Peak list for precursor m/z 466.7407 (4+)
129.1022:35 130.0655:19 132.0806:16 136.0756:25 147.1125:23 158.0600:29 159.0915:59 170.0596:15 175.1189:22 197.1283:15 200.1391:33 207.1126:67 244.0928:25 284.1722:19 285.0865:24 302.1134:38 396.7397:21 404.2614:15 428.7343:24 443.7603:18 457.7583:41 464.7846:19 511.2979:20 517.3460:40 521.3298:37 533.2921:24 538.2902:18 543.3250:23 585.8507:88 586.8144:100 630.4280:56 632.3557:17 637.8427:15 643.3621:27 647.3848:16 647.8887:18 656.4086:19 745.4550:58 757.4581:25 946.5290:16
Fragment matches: {"y10 2+": 586.8144, "a2": 207.1126, "y1-H2O": 129.1022, "y1": 147.1125, "y9 2+": 538.2902, "y8": 946.5290}
Candidate: SFDQLTPEESKERLGK (highly likely, 90%)
PTMs: none | Calculated mass: 1862.9374 Da | Mass error: -2.0 ppm | Share of listed intensity explained: 21% | Backbone bonds with an ion: 4 of 15 | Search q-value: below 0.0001 | Source protein: Calumenin (Calu, O35887) | Location: 60-75 | Organism: Mus musculus | Observed mass: 1862.934 Da | Order not fixed by the main ion series: S1-T6, E9-G15

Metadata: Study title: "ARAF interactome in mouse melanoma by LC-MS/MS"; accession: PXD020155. The material is from Mus musculus. Sample conditions: strain: NRAS-mutated mouse melanoma cells; material: cultured melanoma cells; medium: HAM F-12 with 10% fetal bovine serum; extract: anti-ARAF immunoprecipitation, on-bead tryptic digest. The protein sample was treated with trypsin for digestion. Fragmentation: HCD; instrument: Q Exactive HF-X.